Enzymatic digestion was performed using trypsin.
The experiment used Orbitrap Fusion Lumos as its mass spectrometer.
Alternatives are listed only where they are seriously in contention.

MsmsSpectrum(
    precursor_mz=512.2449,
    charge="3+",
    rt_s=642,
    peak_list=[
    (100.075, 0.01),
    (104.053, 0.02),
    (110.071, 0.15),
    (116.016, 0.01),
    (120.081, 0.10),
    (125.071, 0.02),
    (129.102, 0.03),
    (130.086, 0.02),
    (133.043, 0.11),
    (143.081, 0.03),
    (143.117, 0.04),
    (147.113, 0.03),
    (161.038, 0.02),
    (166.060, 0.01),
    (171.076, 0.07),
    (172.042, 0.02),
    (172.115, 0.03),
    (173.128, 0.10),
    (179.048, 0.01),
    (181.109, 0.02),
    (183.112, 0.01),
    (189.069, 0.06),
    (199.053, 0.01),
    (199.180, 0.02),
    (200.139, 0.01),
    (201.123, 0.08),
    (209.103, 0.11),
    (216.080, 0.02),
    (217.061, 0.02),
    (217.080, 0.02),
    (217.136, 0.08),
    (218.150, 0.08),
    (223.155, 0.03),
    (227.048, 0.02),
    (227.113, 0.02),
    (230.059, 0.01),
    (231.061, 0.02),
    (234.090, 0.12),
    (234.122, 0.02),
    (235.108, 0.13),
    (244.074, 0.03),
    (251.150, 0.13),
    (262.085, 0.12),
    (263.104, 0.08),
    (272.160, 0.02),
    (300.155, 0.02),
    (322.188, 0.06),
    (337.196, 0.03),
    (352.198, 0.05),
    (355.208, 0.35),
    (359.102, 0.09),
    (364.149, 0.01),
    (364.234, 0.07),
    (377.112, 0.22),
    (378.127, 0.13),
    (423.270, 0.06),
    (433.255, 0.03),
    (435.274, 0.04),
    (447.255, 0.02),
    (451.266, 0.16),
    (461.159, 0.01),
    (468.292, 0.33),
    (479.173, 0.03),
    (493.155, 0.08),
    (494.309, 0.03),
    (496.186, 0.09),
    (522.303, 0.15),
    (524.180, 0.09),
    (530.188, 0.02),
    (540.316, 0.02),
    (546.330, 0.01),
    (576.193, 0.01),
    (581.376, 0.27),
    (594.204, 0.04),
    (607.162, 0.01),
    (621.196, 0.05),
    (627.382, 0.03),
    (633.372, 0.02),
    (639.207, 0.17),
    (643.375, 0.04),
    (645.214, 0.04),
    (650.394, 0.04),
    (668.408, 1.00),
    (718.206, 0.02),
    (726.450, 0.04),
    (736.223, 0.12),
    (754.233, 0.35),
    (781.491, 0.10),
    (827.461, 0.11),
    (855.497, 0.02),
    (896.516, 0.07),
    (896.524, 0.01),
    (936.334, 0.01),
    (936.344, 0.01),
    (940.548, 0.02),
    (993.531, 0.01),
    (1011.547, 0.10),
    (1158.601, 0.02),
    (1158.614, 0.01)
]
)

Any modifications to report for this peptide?
Yes. Modification(s): carbamidomethylation on C1.

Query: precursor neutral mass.
1533.713 Da, the result of (m/z minus 1.00728) times 3.

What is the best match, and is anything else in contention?
C(cam)TDFDDISLLHAK
Probability: 0.99
Lower-ranked matches: none

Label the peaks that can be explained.
y1 at 147.11; y2 at 218.15; y3 at 355.21; y4 at 468.29; y5 at 581.38; y6 at 668.41; y7 at 781.49; y8 at 896.52; y9 at 1011.55; y10 at 1158.61; b2 at 262.09; b3 at 377.11; b4 at 524.18; b5 at 639.21; b6 at 754.23; y1-H2O at 129.10; y1-NH3 at 130.09; y2-H2O at 200.14; y2-NH3 at 201.12; y3-H2O at 337.20; y4-NH3 at 451.27; y6-H2O at 650.39; y9-H2O at 993.53; b2-H2O at 244.07; b3-H2O at 359.10; b5-H2O at 621.20; b6-H2O at 736.22; b8-H2O at 936.34; a1 at 133.04; a2 at 234.09; a4 at 496.19; int(HA-CO) at 181.11; int(HA) at 209.10; int(TD) at 217.08; int(LH-CO) at 223.16; int(DD) at 231.06; int(DF-CO) at 235.11; int(LH) at 251.15; int(DF) at 263.10; int(LHA) at 322.19; int(TDF) at 364.15; int(LLH) at 364.23; int(DFD) at 378.13; int(LLHA) at 435.27; int(TDFD) at 479.17; int(DFDD) at 493.16; imm H at 110.07; imm F at 120.08